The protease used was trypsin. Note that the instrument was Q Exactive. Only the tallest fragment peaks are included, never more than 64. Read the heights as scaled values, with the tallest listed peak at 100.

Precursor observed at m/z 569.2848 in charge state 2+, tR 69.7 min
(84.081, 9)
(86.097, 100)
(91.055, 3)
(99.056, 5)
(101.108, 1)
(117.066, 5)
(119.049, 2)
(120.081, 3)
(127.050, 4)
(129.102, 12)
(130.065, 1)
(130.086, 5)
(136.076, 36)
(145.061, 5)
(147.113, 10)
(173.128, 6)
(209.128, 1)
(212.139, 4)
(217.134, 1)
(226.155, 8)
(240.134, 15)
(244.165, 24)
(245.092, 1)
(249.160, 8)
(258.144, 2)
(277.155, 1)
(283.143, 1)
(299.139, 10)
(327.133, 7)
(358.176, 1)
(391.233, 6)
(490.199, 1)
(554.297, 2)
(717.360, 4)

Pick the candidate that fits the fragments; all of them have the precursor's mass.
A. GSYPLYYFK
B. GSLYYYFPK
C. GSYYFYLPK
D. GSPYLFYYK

GSLYYYFPK, listed as B. The counts of b and y ions that match are 2 for A, 7 for B, 3 for C and 2 for D.

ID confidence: 99%
Fragment assignments: 84.081 -> imm. K-NH3 | 86.097 -> imm. L/I | 101.108 -> imm. K | 117.066 -> a2 | 120.081 -> imm. F | 127.050 -> b2-H2O | 129.102 -> y1-H2O | 130.086 -> y1-NH3 | 136.076 -> imm. Y | 145.061 -> b2 | 147.113 -> y1 | 226.155 -> y2-H2O | 240.134 -> b3-H2O | 244.165 -> y2 | 249.160 -> internal LY-CO | 258.144 -> b3 | 277.155 -> internal LY | 299.139 -> internal YY-CO | 327.133 -> internal YY | 391.233 -> y3 | 490.199 -> internal YYY | 554.297 -> y4 | 717.360 -> y5